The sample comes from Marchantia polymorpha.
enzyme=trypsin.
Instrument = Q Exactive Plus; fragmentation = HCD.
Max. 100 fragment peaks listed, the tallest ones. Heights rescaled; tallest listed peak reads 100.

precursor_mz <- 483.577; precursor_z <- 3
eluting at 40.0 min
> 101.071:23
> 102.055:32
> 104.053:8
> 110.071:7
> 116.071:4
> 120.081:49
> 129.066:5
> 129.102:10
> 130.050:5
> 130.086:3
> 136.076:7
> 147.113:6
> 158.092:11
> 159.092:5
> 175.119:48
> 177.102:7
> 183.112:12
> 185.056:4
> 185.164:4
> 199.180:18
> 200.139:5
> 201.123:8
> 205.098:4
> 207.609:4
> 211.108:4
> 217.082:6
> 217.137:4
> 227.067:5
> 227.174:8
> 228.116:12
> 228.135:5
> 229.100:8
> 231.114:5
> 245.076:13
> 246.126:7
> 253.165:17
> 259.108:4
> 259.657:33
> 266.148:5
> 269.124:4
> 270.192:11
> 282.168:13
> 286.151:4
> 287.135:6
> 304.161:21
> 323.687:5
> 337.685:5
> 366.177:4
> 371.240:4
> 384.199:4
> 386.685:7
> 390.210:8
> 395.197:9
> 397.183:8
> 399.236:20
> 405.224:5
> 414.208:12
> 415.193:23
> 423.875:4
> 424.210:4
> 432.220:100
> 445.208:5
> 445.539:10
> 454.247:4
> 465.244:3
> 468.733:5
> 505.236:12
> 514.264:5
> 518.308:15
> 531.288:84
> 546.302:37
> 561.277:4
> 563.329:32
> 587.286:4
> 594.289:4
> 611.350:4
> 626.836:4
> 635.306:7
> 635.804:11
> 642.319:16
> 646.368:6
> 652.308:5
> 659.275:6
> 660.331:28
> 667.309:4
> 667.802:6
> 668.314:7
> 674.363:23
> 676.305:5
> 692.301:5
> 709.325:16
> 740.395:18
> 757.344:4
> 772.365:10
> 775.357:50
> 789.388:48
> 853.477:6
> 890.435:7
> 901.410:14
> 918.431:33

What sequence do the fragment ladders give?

The neutral mass calculated from the precursor m/z 483.577 and charge 3+ is 1447.709 Da.

Series: y; read from: C-terminus; start: water plus a proton (19.018):
y1 175.119: +156.101 = R
y2 304.161: +129.042 = E
y3 432.220: +128.059 = Q
y4 531.288: +99.068 = V
y5 660.331: +129.043 = E
y6 775.357: +115.026 = D
The whole peptide (MH+) lies 673.36 above the last y ion, matching a gap, not read here

Beginning at a proton (1.007), read the b ions from the N-terminus:
b2 270.192: +269.185 = a gap that may be L/I + R (this step gives no order)
b3 399.236: +129.044 = E
b4 546.302: +147.066 = F
b5 674.363: +128.061 = Q
b6 789.388: +115.025 = D
b7 918.431: +129.043 = E

These steps get as far as [gap 269.185]EFQDEVQER, leaving the gaps open.

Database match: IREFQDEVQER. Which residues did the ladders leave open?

269.185 = IR (calculated 269.185)
Peptide mass: 1447.706 Da (calculated).

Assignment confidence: firm, 99%
Labelled peaks: y3 at 432.22, y4 at 531.29, y6 at 775.36, imm(F) at 120.08, y1 at 175.12, b6 at 789.39, b4 at 546.30, b7 at 918.43, imm(E) at 102.06, y5 at 660.33, y3-NH3 at 415.19, b5 at 674.36, imm(Q) at 101.07, y2 at 304.16, b3 at 399.24, b2-NH3 at 253.17, y5-H2O at 642.32, a4 at 518.31, b7-NH3 at 901.41, DE internal at 245.08, y3-H2O at 414.21, b2 at 270.19, y1-NH3 at 158.09, b6-NH3 at 772.37, b6²⁺ at 395.20, y10²⁺ at 668.31, a7 at 890.44, b6-NH3²⁺ at 386.69, DE-CO internal at 217.08, y2-NH3 at 287.14, a5 at 646.37, VQ internal at 228.14, VQ-CO internal at 200.14, b5²⁺ at 337.69, DE-H2O internal at 227.07, y4²⁺ at 266.15, y4-NH3 at 514.26, y6-H2O at 757.34, y2-H2O at 286.15, a3 at 371.24, y3-H2O²⁺ at 207.61, REFQ internal at 561.28